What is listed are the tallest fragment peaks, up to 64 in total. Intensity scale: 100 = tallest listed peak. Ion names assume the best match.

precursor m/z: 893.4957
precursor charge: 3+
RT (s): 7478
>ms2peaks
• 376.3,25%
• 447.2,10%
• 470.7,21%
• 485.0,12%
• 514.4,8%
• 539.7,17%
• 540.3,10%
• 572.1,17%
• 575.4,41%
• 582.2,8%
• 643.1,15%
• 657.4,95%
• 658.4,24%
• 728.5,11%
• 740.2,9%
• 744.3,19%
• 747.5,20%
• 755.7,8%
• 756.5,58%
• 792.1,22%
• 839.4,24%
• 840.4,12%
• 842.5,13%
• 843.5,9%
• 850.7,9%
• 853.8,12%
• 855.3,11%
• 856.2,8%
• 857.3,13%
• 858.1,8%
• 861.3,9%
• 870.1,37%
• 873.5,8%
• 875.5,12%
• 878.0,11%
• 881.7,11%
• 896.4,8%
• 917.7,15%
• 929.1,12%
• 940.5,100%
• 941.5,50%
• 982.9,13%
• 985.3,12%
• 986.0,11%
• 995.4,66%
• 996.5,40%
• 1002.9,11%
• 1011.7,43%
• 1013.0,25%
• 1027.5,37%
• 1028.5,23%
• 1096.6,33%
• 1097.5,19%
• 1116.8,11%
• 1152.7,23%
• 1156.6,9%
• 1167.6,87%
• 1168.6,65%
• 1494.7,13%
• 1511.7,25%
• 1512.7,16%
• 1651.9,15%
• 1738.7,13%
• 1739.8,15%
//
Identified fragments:
m/z 376.3: y1
m/z 447.2: y2
m/z 657.4: y4
m/z 728.5: y5
m/z 940.5: y7
m/z 470.7: y7²⁺
m/z 1027.5: y8
m/z 514.4: y8²⁺
m/z 1156.6: y9
m/z 1511.7: y12
m/z 756.5: y12²⁺
m/z 792.1: y13²⁺
m/z 842.5: y14²⁺
m/z 582.2: b4
m/z 740.2: b6
m/z 839.4: b7
m/z 896.4: b8
m/z 995.4: b9
m/z 1096.6: b10
m/z 1167.6: b11
m/z 1651.9: b15
m/z 870.1: b16²⁺
m/z 1011.7: b19²⁺
m/z 1116.8: b21²⁺
m/z 747.5: y12-H2O²⁺
m/z 575.4: b11-H2O²⁺
m/z 1494.7: y12-NH3 or a14
m/z 658.4: y4+i
m/z 840.4: b7+i
m/z 941.5: y7+i
m/z 996.5: b9+i
m/z 1028.5: y8+i
m/z 1097.5: b10+i
m/z 1168.6: b11+i
m/z 1512.7: y12+i
Candidate: (+229.16)-VGPVSAVGVTAPEEESPDAPLAK(+229.16)
Estimated probability: 99%
PTMs: a TMT 6/10/11-plex tag on the N-terminus and a TMT 6/10/11-plex tag on K23
Molecular formula: C113[13C]8H198N26[15N]2O39
Error: +2.7 ppm
Explained intensity: 75%
Bond coverage: 14 of 22
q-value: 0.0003
From protein: Tenascin-X (TNXB, P22105)
Protein positions: 2172-2194
Species: Homo sapiens
Measured neutral mass: 2677.465 Da
Residues the ladder does not order: V1-V4, S5-A6, P12-E14, P17-D18, P20-L21

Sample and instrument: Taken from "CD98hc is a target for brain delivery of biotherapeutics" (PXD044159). The sample comes from Homo sapiens. Protease used: trypsin. Instrument = Orbitrap Fusion; fragmentation = CID. Fragment m/z values are accurate only to about 0.5.